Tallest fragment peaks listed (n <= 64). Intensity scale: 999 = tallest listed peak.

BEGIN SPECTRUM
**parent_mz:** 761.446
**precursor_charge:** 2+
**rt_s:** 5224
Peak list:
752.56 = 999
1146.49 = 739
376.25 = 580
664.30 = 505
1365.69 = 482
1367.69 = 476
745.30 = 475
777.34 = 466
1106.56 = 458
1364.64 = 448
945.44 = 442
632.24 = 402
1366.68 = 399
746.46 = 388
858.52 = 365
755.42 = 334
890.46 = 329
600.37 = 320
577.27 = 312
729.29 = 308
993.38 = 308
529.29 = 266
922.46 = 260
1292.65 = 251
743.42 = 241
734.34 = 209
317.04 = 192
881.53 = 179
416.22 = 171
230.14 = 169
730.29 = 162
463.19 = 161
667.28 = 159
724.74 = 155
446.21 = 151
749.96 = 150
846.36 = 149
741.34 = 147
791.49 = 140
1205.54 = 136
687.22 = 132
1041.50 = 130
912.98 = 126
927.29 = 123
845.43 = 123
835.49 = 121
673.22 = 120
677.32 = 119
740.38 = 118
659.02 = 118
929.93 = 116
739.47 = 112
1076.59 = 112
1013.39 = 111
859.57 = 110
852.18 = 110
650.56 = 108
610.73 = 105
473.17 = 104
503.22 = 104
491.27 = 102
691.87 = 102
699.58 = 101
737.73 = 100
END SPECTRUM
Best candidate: (tmt)-SVSELLSNSK(tmt)
ID confidence: secure
Formula: C60[13C]8H118N14[15N]2O22; Monoisotopic mass: 1520.8816 Da; Matched intensity: 46%; Cleavages seen: 9 of 9; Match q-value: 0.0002; Organism: Homo sapiens; Precursor neutral mass: 1520.877 Da; Residues whose order the peaks leave open: none
Fragment matches: 317.04 = b(1), 376.25 = y(1), 416.22 = b(2), 446.21 = y(2)-NH3 or y(6)++, 463.19 = y(2), 503.22 = b(3), 577.27 = y(3), 632.24 = b(4), 664.30 = y(4), 745.30 = b(5), 752.56 = parent-H2O++, 777.34 = y(5), 858.52 = b(6), 859.57 = b(6) 13C, 890.46 = y(6), 945.44 = b(7), 1041.50 = b(8)-H2O, 1106.56 = y(8), 1146.49 = b(9), 1205.54 = y(9)

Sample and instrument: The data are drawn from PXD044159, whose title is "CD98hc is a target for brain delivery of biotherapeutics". Species of origin: Homo sapiens. The protease used was trypsin. Precursors were fragmented using CID; instrument: Orbitrap Fusion. Low-resolution MS/MS; allow 0.5 m/z on fragment masses.